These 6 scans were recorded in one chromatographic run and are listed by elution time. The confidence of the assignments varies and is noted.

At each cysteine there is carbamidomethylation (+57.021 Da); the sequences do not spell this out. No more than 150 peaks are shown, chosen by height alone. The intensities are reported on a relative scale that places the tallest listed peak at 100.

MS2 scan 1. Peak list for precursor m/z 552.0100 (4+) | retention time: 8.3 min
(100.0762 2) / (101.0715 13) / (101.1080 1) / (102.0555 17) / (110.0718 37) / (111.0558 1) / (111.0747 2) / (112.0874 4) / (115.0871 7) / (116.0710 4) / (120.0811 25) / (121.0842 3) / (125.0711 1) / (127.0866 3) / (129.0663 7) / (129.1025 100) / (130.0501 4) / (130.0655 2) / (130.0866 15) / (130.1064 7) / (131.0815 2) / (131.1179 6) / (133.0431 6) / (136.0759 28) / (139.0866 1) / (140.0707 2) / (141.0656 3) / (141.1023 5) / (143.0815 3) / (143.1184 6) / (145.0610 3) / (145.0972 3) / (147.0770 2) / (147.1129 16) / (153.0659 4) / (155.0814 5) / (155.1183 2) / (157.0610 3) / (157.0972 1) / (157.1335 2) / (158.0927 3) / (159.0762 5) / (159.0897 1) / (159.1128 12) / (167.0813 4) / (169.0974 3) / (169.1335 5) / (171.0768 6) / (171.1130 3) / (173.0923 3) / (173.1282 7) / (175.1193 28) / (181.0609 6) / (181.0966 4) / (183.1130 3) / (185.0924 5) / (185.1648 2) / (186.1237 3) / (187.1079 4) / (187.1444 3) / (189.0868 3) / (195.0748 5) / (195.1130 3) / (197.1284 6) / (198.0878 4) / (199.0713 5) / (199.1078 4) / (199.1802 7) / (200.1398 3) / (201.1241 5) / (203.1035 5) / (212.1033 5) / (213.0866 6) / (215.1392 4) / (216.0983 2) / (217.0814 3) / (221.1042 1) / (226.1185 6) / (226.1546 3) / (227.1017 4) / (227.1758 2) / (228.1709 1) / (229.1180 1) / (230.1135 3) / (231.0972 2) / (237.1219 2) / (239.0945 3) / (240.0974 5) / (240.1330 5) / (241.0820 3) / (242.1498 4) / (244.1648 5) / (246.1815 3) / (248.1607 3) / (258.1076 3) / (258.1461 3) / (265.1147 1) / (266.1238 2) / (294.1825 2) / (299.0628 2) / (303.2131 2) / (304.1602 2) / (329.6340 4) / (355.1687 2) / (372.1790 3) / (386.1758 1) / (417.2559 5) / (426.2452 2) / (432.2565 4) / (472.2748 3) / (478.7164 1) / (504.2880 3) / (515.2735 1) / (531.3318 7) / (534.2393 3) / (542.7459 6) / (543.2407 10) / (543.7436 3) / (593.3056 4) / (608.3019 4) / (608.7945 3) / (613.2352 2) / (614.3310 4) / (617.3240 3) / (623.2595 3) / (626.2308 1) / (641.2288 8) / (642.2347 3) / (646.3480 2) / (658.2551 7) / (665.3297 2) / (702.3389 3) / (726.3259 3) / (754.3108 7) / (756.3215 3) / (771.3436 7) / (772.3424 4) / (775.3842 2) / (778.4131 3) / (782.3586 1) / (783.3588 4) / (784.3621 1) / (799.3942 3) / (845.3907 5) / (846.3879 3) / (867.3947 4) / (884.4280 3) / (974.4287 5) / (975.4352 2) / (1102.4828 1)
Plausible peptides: {"(+42.01)-M(+15.99)RECELLLQECAHQTTK": 0.90}
Protein match: SEC14-like protein 2 (SEC14L2, O76054) | Protein positions: 125-141
Fragment ions: 101.07 [imm. Q], 101.11 [imm. K], 102.06 [imm. E], 110.07 [imm. H], 111.07 [imm. H 13C], 112.09 [imm. R-17], 116.07 [y2-17^2], 129.10 [y1-18], 130.09 [y1-17], 133.04 [imm. C(cam)], 147.11 [y1], 248.16 [y2], 478.72 [y8-18^2], 542.75 [y9-18^2], 543.24 [y9-17^2], 543.74 [y9-17^2 13C], 608.30 [y10^2], 614.33 [y5], 845.39 [y7], 846.39 [y7 13C], 974.43 [y8], 975.44 [y8 13C], 1102.48 [y9]

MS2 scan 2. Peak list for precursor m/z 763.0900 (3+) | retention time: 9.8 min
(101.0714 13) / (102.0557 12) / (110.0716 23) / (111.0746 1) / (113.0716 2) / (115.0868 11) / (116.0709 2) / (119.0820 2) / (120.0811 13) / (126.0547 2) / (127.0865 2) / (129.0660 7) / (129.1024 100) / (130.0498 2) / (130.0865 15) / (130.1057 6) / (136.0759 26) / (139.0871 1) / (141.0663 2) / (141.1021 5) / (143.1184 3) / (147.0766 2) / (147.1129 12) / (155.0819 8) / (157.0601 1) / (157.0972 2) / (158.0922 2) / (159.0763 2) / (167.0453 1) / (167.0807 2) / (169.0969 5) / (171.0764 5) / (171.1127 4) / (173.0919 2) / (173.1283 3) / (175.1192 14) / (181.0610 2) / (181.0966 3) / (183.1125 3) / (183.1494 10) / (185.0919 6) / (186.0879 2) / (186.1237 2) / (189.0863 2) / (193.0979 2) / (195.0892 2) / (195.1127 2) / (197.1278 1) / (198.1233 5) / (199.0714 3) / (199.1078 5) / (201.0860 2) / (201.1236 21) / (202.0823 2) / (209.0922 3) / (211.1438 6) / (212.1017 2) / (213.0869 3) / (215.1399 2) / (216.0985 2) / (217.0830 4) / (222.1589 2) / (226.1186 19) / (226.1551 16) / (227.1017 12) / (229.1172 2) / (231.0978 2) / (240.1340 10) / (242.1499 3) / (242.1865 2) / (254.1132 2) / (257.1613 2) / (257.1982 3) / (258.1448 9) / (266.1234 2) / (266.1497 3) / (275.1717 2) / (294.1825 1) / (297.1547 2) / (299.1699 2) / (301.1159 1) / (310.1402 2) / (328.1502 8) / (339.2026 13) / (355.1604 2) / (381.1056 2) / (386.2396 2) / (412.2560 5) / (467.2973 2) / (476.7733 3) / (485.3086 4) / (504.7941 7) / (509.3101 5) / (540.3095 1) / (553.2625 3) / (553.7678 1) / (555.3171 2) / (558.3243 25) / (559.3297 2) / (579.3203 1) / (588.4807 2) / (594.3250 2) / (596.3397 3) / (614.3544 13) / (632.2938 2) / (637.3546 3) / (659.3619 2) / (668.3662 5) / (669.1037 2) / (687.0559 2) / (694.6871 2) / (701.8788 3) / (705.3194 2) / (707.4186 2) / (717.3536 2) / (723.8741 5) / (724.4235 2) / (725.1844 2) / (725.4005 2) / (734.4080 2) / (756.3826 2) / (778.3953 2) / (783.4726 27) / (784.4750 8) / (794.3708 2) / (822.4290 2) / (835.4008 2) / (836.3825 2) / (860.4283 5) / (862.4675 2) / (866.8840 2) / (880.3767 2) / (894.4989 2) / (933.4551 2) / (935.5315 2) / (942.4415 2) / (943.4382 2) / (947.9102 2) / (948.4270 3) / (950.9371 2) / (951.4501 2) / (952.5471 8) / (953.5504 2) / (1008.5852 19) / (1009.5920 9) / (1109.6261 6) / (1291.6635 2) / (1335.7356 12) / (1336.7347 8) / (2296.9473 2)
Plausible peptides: {"DIKKEPIQPETPQPKPSVQK": 0.90}
Protein match: DNA primase large subunit (PRIM2, P49643) | Protein positions: 460-479
Fragment ions: 101.07 [imm. Q], 102.06 [imm. E], 129.10 [y1-18], 130.09 [y1-17], 130.11 [y1-18 13C], 147.11 [y1], 201.12 [a2], 229.12 [b2], 257.16 [y2-18], 258.14 [y2-17], 275.17 [y2], 310.14 [internal PET-18], 328.15 [internal PET], 339.20 [b3-18], 355.16 [internal QPE], 386.24 [internal KKE], 412.26 [internal KPSV], 467.30 [b4-18], 476.77 [b8^2], 485.31 [b4], 504.79 [y9^2], 509.31 [internal PKPSV], 540.31 [y5-18], 553.26 [internal PETPQ], 555.32 [y10^2], 558.32 [y5], 559.33 [y5 13C], 596.34 [b5-18], 614.35 [b5], 659.36 [y12-18^2], 668.37 [y12^2], 687.06 [y18^3], 783.47 [y7], 784.48 [y7 13C], 894.50 [y8-17], 952.55 [b8], 953.55 [b8 13C], 1008.59 [y9], 1009.59 [y9 13C], 1109.63 [y10], 1335.74 [y12], 1336.73 [y12 13C]

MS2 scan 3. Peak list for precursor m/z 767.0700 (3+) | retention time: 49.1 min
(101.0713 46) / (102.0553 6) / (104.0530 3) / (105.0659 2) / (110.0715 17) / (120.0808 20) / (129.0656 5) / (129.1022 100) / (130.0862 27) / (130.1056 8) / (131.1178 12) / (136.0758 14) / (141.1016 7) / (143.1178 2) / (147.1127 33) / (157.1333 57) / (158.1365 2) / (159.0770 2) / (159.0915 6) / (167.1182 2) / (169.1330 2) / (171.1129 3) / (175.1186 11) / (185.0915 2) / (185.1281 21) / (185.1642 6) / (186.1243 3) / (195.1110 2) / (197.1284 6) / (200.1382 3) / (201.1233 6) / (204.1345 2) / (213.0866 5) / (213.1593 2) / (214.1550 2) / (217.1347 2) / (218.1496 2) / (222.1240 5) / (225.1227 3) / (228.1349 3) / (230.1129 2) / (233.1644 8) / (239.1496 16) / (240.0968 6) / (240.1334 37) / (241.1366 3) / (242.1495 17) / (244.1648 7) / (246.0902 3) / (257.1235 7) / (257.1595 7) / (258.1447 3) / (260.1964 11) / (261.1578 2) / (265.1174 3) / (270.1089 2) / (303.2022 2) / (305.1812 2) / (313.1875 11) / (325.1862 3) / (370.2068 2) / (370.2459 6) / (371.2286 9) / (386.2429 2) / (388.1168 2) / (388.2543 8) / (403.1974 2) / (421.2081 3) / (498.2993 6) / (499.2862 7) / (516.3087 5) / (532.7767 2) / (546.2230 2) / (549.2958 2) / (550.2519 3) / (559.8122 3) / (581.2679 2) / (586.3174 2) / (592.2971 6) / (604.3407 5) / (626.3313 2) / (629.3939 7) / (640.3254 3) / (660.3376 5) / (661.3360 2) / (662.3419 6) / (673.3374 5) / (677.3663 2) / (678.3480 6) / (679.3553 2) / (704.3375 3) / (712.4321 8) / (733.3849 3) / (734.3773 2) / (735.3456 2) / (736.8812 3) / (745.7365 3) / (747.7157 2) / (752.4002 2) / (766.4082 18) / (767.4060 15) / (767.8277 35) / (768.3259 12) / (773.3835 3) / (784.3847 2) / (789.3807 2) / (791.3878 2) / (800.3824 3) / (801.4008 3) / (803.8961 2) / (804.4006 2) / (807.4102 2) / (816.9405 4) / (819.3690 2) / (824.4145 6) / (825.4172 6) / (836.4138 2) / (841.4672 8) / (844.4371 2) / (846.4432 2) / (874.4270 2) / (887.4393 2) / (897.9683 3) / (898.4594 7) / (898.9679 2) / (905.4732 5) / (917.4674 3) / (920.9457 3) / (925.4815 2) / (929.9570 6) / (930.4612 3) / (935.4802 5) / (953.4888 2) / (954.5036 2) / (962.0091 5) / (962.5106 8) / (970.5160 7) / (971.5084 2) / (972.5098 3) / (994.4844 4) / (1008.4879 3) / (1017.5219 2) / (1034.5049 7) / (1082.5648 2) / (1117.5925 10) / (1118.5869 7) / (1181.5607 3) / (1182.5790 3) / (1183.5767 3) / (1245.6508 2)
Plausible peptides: {"ALQKYEKEKFEEM(+15.99)IQQIK": 0.99}
Protein match: T-complex protein 1 subunit epsilon (CCT5, P48643) | Protein positions: 276-293
Fragment ions: 101.07 [imm. Q], 102.06 [imm. E], 104.05 [imm. M], 120.08 [imm. F], 129.10 [y1-18], 130.09 [y1-17], 130.11 [y1-18 13C], 136.08 [imm. Y], 147.11 [y1], 157.13 [a2], 158.14 [a2 13C], 167.12 [b2-18], 185.13 [b2], 260.20 [y2], 313.19 [b3], 370.21 [internal IQQ], 370.25 [y3-18], 371.23 [y3-17], 388.25 [y3], 403.20 [internal KYE-18], 421.21 [internal KYE], 498.30 [y4-18], 499.29 [y4-17], 516.31 [y4], 550.25 [internal YEKE], 559.81 [b9^2], 604.34 [b5], 629.39 [y5], 712.43 [y6-64], 733.38 [b6], 745.74 [p-64^3], 897.97 [y14-64^2], 905.47 [y7], 920.95 [y14-18^2], 929.96 [y14^2], 930.46 [y14^2 13C], 970.52 [y8-64], 972.51 [b8-18], 1034.50 [y8], 1117.59 [y9-64], 1118.59 [y9-64 13C]

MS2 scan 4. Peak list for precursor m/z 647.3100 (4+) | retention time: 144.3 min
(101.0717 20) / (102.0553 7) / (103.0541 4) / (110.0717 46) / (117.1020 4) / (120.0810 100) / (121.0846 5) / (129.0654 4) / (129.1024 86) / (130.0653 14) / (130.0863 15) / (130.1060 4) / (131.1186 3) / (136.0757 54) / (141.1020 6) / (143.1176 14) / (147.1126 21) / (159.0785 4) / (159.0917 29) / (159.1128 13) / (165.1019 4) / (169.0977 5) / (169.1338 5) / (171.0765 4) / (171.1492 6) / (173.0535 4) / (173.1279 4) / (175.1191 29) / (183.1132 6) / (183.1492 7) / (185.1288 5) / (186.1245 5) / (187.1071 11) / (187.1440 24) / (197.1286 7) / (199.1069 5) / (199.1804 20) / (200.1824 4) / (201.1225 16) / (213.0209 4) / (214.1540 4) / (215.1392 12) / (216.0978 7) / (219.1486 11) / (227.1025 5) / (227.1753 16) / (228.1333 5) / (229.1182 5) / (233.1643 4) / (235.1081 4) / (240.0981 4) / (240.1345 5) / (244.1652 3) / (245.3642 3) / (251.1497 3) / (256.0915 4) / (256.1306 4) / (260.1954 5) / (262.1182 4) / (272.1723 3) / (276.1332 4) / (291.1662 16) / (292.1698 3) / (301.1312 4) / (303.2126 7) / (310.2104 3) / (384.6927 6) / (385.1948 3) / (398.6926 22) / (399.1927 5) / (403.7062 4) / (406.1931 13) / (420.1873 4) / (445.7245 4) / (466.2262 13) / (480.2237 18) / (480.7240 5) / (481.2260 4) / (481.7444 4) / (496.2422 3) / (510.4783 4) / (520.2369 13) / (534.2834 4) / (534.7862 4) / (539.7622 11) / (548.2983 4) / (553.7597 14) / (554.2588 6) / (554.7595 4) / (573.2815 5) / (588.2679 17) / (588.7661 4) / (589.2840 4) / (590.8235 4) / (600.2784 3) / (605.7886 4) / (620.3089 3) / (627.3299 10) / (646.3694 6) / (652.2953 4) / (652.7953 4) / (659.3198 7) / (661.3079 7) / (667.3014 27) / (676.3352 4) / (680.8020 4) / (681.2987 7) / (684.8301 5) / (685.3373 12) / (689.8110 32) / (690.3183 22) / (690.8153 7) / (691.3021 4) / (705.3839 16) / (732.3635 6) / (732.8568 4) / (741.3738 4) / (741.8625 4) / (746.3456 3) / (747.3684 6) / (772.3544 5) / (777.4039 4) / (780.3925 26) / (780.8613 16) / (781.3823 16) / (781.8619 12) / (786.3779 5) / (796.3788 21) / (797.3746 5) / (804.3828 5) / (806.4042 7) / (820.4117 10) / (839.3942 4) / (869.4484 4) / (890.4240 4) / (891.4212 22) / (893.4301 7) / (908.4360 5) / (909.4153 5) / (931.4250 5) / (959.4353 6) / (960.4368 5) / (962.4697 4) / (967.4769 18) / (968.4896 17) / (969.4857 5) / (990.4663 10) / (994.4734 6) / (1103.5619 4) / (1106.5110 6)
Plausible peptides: {"LREMEHYFSQGLSVQLFNDGSK with an M+1 precursor": 0.75, "LREMEHYFSQGLSVQ(+0.98)LFNDGSK": 0.15}
Protein match: Phosphoacetylglucosamine mutase (PGM3, O95394) | Protein positions: 221-242
Fragment ions (first sequence): 101.07 [imm. Q], 102.06 [imm. E], 110.07 [imm. H], 120.08 [imm. F], 121.08 [imm. F 13C], 129.10 [y1-18], 130.09 [y1-17], 130.11 [y1-18 13C], 136.08 [imm. Y], 147.11 [y1], 159.11 [internal SV-28], 169.10 [internal SV-18], 173.13 [internal LS-28], 183.11 [internal LS-18], 187.11 [internal SV], 201.12 [internal LS], 216.10 [internal SQ], 228.13 [internal VQ], 235.11 [internal FS], 262.12 [internal FN], 291.17 [y3], 292.17 [y3 13C], 301.13 [internal HY], 398.69 [b6^2], 399.19 [b6^2 13C], 406.19 [y4], 420.19 [internal FSQG], 445.72 [y8-18^2], 480.22 [b7^2], 480.72 [b7^2 13C], 481.23 [b7^2 13C2], 520.24 [y5], 553.76 [b8^2], 554.26 [b8^2 13C], 554.76 [b8^2 13C2], 588.27 [b9-18^2], 588.77 [b9-18^2 13C], 652.30 [b10-18^2], 652.80 [b10-17^2], 659.32 [b5], 661.31 [b10^2], 667.30 [y6], 680.80 [b11-18^2], 681.30 [b11-17^2], 689.81 [b11^2], 690.32 [b11^2 13C], 690.82 [b11^2 13C2], 780.39 [y7], 780.86 [b13-18^2], 796.38 [b6], 891.42 [y8-17], 908.44 [y8], 959.44 [b7], 960.44 [b7 13C], 1106.51 [b8]

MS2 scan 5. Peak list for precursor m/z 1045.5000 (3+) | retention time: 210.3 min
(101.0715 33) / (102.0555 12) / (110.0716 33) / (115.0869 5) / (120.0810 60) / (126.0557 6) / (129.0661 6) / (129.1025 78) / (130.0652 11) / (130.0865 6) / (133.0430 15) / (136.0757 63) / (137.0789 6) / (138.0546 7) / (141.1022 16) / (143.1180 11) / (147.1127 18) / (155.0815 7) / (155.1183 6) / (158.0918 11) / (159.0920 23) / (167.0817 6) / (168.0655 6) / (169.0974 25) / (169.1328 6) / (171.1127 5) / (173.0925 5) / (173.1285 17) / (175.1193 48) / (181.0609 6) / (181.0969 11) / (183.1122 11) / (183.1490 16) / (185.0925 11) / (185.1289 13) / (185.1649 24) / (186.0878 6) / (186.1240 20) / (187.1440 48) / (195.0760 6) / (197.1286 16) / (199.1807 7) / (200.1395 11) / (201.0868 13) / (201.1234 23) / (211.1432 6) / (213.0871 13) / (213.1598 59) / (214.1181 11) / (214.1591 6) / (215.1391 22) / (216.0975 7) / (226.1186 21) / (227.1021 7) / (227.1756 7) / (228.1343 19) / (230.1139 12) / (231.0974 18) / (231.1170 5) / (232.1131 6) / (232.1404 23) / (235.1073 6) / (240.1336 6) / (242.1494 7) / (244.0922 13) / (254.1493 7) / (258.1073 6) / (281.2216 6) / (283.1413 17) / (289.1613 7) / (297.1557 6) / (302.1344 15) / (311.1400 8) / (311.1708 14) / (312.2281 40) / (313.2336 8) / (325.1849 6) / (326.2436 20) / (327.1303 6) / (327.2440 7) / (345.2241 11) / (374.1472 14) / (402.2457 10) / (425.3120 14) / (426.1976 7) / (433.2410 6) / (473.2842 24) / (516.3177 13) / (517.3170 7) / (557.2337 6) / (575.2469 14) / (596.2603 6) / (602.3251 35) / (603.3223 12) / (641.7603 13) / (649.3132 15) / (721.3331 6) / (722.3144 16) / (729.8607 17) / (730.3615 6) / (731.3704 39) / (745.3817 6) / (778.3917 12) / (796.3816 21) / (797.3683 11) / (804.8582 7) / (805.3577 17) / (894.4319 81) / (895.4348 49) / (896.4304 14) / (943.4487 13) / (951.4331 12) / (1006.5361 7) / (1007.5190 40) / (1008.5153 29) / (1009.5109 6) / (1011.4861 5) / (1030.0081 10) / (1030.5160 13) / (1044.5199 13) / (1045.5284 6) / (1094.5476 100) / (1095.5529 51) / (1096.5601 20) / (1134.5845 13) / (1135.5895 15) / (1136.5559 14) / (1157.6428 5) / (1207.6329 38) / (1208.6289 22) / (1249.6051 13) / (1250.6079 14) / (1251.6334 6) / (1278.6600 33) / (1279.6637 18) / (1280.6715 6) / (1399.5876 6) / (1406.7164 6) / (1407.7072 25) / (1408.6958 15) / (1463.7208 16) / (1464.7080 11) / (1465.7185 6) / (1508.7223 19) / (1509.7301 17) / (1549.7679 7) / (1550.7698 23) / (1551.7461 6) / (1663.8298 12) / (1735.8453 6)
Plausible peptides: {"QDGKYFTQGNCVNLTEALSLYEEQLGR with an M+1 precursor": 0.55, "QDGKYFTQGNCVN(+0.98)LTEALSLYEEQLGR": 0.20, "QDGKYFTQGN(+0.98)CVNLTEALSLYEEQLGR": 0.10, "QDGKYFTQ(+0.98)GNCVNLTEALSLYEEQLGR": 0.05}
Protein match: Spermine synthase (SMS, P52788) | Protein positions: 308-334
Fragment ions (first sequence): 101.07 [a1], 102.06 [imm. E], 120.08 [imm. F], 133.04 [imm. C(cam)], 136.08 [imm. Y], 137.08 [imm. Y 13C], 158.09 [y1-17], 175.12 [y1], 216.10 [a2], 232.14 [y2], 244.09 [b2], 302.13 [internal TEA], 345.22 [y3], 374.15 [internal NCV], 473.28 [y4], 575.25 [b5-17], 602.33 [y5], 641.76 [b11-17^2], 721.33 [b6-18], 722.31 [b6-17], 731.37 [y6], 804.86 [b14-17^2], 805.36 [b14-17^2 13C], 894.43 [y7], 895.43 [y7 13C], 896.43 [y7 13C2], 951.43 [b8-17], 1007.52 [y8], 1008.52 [y8 13C], 1009.51 [y8 13C2], 1011.49 [b18-18^2], 1094.55 [y9], 1095.55 [y9 13C], 1096.56 [y9 13C2], 1207.63 [y10], 1208.63 [y10 13C], 1278.66 [y11], 1279.66 [y11 13C], 1280.67 [y11 13C2], 1407.71 [y12]

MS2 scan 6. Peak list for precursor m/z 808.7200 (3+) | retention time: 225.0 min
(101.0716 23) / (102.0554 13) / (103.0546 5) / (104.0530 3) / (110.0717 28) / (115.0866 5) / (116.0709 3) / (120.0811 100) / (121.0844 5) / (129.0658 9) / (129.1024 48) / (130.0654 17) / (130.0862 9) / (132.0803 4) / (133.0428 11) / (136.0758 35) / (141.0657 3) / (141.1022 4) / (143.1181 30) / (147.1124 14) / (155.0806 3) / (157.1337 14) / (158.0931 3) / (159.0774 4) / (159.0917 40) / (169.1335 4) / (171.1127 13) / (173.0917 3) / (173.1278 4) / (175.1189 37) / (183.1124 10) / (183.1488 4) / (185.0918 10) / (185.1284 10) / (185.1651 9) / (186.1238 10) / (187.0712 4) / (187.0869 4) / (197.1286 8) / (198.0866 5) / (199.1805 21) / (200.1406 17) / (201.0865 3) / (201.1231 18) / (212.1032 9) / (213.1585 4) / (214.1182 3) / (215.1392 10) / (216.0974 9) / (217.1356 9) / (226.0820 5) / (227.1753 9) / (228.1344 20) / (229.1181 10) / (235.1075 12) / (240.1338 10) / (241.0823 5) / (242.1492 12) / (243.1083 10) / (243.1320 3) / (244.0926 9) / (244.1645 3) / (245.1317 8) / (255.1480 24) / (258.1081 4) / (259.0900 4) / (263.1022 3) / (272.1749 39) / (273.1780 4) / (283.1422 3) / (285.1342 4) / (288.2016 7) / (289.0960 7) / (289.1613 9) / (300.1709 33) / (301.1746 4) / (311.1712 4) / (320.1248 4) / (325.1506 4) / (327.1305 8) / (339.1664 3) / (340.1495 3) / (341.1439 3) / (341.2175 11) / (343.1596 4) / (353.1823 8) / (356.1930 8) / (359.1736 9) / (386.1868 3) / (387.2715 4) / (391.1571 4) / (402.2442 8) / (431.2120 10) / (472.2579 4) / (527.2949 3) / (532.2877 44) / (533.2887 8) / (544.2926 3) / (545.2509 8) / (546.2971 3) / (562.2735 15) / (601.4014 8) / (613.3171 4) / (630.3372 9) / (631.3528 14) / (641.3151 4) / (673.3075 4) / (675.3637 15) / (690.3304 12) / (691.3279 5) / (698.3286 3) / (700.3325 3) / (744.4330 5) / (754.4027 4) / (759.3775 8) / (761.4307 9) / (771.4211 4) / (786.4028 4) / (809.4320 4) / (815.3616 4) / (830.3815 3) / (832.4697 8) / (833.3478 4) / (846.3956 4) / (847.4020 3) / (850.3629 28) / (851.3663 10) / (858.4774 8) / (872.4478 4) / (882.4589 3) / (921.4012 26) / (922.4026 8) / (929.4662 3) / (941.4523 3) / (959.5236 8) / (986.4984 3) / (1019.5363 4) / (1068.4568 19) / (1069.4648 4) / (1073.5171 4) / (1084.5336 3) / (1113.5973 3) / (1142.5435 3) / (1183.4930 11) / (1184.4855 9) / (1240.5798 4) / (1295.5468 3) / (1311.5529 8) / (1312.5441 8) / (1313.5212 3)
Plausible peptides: {"WLMINIQNVQDFACQCLNR with an M+1 precursor": 0.85}
Protein match: UBX domain-containing protein 7 (UBXN7, O94888) | Protein positions: 167-185
Fragment ions: 101.07 [imm. Q], 104.05 [imm. M], 120.08 [imm. F], 121.08 [imm. F 13C], 133.04 [imm. C(cam)], 158.09 [y1-17], 159.09 [imm. W], 175.12 [y1], 272.17 [a2], 273.18 [a2 13C], 289.16 [y2], 300.17 [b2], 301.17 [b2 13C], 341.22 [internal INI], 343.16 [internal VQD], 356.19 [internal NIQ], 359.17 [internal MIN], 391.16 [internal QDF], 402.24 [y3], 431.21 [b3], 472.26 [internal LMIN], 544.29 [b4], 545.25 [y4-17], 562.27 [y4], 641.32 [b5-17], 673.31 [y5-17], 690.33 [y5], 691.33 [y5 13C], 771.42 [b6], 850.36 [y6], 851.37 [y6 13C], 882.46 [b7-17], 921.40 [y7], 922.40 [y7 13C], 1068.46 [y8], 1069.46 [y8 13C], 1183.49 [y9], 1311.55 [y10]

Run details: Organism(s): Homo sapiens. Breast tumor biopsy proteomes were interpreted against reference proteome profiles of primary mammary fibroblasts (quiescent, TGFβ- or IL-1β-treated) and of a breast carcinoma cell line. This dataset holds the reference profile of untreated ZR-75-1 breast cancer cells, cytoplasmic fraction, analysed by label-free shotgun proteomics. Recorded for this sample: strain: ZR-75-1; material: cultured breast cancer cells; health: breast carcinoma cell line; method: label-free LC-MS/MS, Q Exactive. Protein cleavage by trypsin. Fragmented by HCD.